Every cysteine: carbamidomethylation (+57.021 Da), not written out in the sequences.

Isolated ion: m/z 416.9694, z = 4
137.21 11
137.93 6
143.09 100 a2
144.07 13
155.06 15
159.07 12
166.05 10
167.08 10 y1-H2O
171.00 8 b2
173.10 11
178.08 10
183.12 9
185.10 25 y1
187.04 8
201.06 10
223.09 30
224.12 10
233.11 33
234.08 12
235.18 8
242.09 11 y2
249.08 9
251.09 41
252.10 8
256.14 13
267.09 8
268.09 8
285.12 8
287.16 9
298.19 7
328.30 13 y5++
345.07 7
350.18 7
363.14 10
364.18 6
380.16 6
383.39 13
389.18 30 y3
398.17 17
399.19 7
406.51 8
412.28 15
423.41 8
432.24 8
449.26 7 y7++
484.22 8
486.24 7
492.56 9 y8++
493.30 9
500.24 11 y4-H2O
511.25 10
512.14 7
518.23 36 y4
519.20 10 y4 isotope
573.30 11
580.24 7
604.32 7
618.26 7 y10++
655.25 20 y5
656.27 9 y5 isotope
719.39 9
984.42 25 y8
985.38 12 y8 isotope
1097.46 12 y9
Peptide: GIFLHLSNQHEFGR[Label:13C(6)15N(4)] - 0.99
PTMs: a heavy SILAC label on R14 | Share of listed intensity explained: 41% | Bond coverage: 10 of 13 | Source protein: Multifunctional procollagen lysine hydroxylase and glycosyltransferase LH3 (PLOD3, O60568) | Protein positions: 501-514 | Measured neutral mass: 1663.848 Da | Order taken from the database: G1-I2, F3-L4, N8-Q9

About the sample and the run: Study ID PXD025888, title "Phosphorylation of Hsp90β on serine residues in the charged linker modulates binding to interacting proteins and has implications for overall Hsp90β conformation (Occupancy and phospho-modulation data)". The sample material stems from Homo sapiens. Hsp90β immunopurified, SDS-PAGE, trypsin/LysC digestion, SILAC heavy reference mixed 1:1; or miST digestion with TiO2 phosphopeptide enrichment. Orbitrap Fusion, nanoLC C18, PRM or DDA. Spectrometer: Orbitrap Fusion. Fragment masses are of low resolution, good to about 0.5 m/z.